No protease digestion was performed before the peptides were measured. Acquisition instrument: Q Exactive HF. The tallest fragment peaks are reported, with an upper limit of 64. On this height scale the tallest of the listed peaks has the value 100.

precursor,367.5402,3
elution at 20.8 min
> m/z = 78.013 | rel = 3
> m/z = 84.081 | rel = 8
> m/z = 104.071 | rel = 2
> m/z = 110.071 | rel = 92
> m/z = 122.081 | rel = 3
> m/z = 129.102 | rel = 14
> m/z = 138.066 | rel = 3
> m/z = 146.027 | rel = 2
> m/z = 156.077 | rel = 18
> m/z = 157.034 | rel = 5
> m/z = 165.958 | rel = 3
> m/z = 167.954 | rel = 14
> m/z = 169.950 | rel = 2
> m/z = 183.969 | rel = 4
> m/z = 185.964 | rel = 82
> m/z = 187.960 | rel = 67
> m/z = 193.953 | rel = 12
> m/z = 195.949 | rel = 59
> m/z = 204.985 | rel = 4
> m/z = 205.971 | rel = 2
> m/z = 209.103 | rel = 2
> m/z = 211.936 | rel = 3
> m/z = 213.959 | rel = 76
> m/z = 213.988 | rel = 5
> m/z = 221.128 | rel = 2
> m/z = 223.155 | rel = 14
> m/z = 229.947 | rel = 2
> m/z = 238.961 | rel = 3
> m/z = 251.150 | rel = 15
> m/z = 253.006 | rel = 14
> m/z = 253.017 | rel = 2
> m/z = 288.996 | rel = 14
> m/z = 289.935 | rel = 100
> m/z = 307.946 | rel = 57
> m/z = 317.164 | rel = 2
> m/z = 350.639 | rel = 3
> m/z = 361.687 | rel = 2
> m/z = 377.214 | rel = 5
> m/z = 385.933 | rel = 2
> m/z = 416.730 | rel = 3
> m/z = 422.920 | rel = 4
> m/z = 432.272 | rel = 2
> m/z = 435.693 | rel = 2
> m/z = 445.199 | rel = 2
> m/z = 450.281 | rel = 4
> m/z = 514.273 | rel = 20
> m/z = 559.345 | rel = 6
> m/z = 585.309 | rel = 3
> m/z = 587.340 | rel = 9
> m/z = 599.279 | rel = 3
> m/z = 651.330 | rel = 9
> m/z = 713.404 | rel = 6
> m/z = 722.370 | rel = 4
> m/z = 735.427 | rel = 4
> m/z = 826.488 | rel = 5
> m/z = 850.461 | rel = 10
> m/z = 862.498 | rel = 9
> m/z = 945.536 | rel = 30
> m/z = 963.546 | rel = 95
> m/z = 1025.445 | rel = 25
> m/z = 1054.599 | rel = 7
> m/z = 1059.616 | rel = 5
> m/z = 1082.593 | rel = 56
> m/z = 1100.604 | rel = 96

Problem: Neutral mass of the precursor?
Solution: Applying (m/z − 1.00728) × 3 yields 1099.599 Da.

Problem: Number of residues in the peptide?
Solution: Residue count: 9.

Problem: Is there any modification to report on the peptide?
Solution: No modifications to list.

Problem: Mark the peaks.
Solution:
- immonium K-NH3, 84.081
- immonium H, 110.071
- y1-H2O, 138.066
- y1, 156.077
- a2, 223.155
- b2, 251.150
- y5-H2O 2+, 317.164
- y6 2+, 361.687
- y7-H2O 2+, 416.730
- b4-H2O, 432.272
- b4, 450.281
- y4, 514.273
- a5, 559.345
- b5, 587.340
- y5, 651.330
- y6, 722.370
- y7, 850.461
- b8, 945.536
- y8, 963.546
- precursor, 1100.604

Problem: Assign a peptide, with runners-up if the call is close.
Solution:
1) HLKAHTRTH 99%

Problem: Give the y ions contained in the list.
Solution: y1, y4, y5, y6, y7 and y8.

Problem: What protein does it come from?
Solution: Krueppel-like factor 10 (KLF10, Q13118, Homo sapiens), residues 385 to 393.

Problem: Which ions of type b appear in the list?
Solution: b2, b4, b5 and b8.

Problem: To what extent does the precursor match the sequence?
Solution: -1.0 ppm, based on a calculated m/z of 367.5406.